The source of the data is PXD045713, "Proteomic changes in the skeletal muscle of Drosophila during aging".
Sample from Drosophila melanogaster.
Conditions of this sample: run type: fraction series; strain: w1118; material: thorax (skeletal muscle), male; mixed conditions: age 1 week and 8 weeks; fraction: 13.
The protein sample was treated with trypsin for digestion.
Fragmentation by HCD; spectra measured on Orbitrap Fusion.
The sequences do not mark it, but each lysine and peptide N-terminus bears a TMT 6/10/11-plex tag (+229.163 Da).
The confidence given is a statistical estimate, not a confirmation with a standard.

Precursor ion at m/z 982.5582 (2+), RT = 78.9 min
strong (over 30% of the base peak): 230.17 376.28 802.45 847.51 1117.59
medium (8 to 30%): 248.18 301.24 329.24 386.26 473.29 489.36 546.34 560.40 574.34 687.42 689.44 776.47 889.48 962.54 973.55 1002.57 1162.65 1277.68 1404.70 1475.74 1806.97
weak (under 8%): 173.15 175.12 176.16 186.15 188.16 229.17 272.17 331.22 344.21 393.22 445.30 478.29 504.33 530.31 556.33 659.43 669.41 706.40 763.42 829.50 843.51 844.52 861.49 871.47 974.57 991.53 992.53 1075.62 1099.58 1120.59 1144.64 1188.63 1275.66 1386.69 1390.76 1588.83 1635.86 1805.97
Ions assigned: 376.28 y1 +K, 489.36 y2 +L, 560.40 y3 +A, 689.44 y4 +E, 776.47 y5 +S, 847.51 y6 +A, 962.54 y7 +D, 1075.62 y8 +I, 1162.65 y9 +S, 1277.68 y10 +D, 1390.76 y11 +I, 1635.86 y14 +GST, 329.24 b1 +V, 386.26 b2 +G, 473.29 b3 +S, 574.34 b4 +T, 687.42 b5 +I, 802.45 b6 +D, 889.48 b7 +S, 1002.57 b8 +I, 1117.59 b9 +D, 1188.63 b10 +A, 1275.66 b11 +S, 1404.70 b12 +E, 1475.74 b13 +A, 1588.83 b14 +L, 829.50 y6-18, 1144.64 y9-18, 556.33 b4-18, 669.41 b5-18, 871.47 b7-18, 1099.58 b9-18, 1386.69 b12-18, 301.24 a1, 445.30 a3, 546.34 a4, 659.43 a5, 861.49 a7, 974.57 a8, 973.55 prec-18^2, 230.17 cleaved tag
Putative peptide: VGSTIDSIDASEALK (prob. 90%)
Monoisotopic mass: 1963.0879 Da
Matched intensity: 86%
Cleavages seen: 14 of 14
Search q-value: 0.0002
Observed mass: 1963.102 Da